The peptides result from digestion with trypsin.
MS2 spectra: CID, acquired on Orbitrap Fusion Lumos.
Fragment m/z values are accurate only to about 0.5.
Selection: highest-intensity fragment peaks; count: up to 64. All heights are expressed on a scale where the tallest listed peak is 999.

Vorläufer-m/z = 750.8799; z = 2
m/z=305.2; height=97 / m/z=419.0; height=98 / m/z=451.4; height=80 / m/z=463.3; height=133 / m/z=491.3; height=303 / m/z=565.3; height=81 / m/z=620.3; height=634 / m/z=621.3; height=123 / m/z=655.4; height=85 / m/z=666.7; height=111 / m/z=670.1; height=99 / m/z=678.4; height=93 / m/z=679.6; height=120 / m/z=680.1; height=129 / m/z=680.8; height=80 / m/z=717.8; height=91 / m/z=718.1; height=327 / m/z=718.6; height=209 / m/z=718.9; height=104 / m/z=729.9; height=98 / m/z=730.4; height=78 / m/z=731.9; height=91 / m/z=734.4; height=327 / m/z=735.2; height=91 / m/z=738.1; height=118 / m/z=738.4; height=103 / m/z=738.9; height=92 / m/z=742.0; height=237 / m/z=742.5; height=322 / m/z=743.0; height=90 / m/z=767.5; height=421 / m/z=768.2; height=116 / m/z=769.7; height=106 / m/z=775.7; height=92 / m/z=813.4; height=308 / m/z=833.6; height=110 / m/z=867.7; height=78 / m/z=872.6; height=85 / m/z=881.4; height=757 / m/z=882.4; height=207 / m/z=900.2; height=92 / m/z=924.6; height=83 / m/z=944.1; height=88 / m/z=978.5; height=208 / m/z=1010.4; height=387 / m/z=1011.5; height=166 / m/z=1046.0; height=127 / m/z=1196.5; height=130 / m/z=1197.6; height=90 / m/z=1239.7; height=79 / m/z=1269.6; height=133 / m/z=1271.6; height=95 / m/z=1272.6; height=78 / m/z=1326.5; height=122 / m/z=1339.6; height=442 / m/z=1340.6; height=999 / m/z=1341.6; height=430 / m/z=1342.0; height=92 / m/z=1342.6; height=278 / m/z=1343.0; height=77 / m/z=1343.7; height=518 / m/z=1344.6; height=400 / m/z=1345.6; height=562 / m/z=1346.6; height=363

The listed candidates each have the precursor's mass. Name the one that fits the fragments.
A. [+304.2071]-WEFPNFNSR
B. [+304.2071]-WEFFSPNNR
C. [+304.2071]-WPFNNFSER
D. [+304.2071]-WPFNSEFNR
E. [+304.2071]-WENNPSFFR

A fits best. The matched b and y ions number 9 for A, 7 for B, 5 for C, 5 for D and 7 for E.

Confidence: 0.99
Annotation: 881.4 -> y7+, 620.3 -> b2+, 767.5 -> b3+, 1010.4 -> y8+, 734.4 -> y6+, 491.3 -> b1+, 742.0 -> p-H2O++, 978.5 -> b5+, 882.4 -> y7+ 13C, 1011.5 -> y8+ 13C, 463.3 -> a1+, 621.3 -> b2+ 13C, 1326.5 -> b8+, 735.2 -> y6+ 13C, 1239.7 -> b7+